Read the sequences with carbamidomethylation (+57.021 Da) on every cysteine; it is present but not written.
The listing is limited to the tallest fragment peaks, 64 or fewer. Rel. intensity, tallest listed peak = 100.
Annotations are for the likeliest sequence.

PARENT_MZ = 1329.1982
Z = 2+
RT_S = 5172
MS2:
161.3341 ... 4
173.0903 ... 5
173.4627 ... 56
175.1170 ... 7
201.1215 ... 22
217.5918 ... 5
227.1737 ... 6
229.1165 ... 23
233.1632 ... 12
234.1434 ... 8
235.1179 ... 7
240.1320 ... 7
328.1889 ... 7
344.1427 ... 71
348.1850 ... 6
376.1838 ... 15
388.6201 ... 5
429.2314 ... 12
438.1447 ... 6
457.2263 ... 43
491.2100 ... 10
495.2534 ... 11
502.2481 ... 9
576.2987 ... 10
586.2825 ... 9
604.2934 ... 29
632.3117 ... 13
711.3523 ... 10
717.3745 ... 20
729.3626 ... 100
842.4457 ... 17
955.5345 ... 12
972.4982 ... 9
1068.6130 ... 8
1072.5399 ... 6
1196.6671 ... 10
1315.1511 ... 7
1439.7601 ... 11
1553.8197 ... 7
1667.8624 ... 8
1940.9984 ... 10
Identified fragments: [(234.14, "y2"), (348.19, "y3"), (495.25, "y4"), (632.31, "y5"), (729.36, "y6"), (842.45, "y7"), (955.53, "y8"), (1068.61, "y9"), (1196.67, "y11"), (1439.76, "y13"), (1667.86, "y15"), (1941.00, "y18"), (229.12, "b2"), (344.14, "b3"), (457.23, "b4"), (604.29, "b5"), (717.37, "b6"), (711.35, "y6-H2O"), (586.28, "b5-H2O"), (972.50, "b9-H2O"), (201.12, "a2"), (429.23, "a4"), (576.30, "a5"), (227.17, "int LL"), (235.12, "int PH"), (376.18, "int DIF")]
Assignment: DLDIFLSSVDINEGALLLPHFNSK - 99%
Matched intensity: 76%
Cleavages seen: 16 of 23
Precursor neutral mass: 2656.382 Da
Order not shown by the fragments: D1-L2, S7-V9, D10-I11, N12-E13, G14-A15, S23-K24

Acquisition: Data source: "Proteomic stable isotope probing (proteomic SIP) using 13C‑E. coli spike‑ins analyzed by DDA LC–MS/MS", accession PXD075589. Experimental condition: organism: mouse gut microbiome with Escherichia coli spike-in; material: feces peptides spiked with E. coli peptides; treatment: 13C-labeled E. coli peptide spike-in; dose: 50 atom% 13C. Proteolytic enzyme: trypsin. The fragmentation method was HCD, and the measurements were made on Orbitrap Fusion.